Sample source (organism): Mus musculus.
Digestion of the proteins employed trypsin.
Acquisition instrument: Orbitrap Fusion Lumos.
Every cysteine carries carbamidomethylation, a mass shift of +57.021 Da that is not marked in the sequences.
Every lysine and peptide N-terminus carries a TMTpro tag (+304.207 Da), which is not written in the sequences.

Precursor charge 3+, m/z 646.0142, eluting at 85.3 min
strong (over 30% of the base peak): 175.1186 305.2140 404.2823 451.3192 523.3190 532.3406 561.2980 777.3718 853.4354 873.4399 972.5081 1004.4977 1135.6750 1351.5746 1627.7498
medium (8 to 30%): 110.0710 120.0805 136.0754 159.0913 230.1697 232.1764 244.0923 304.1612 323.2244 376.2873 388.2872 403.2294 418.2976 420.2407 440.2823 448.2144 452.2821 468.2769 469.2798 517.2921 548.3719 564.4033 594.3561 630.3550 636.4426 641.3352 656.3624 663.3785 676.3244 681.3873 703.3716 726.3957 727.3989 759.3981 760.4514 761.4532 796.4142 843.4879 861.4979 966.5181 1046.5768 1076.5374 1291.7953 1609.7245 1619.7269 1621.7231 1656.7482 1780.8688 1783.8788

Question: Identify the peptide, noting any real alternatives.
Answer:
1. VQDLTAGGITDIGSER (0.99)

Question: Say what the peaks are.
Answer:
ion	m/z
y1	175.1186
y2	304.1612
whole tag	305.2140
a1	376.2873
b1	404.2823
y4	448.2144
b2	532.3406
y5	561.2980
y6	676.3244
b4	760.4514
y7	777.3718
b5-H2O	843.4879
b5	861.4979
y10	1004.4977
b8	1046.5768

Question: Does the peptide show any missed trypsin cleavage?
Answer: Zero.

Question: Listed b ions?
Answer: b1, b2, b4, b5 and b8.

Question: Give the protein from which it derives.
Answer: Alpha-taxilin (Txlna, Q6PAM1), residues 485 to 500.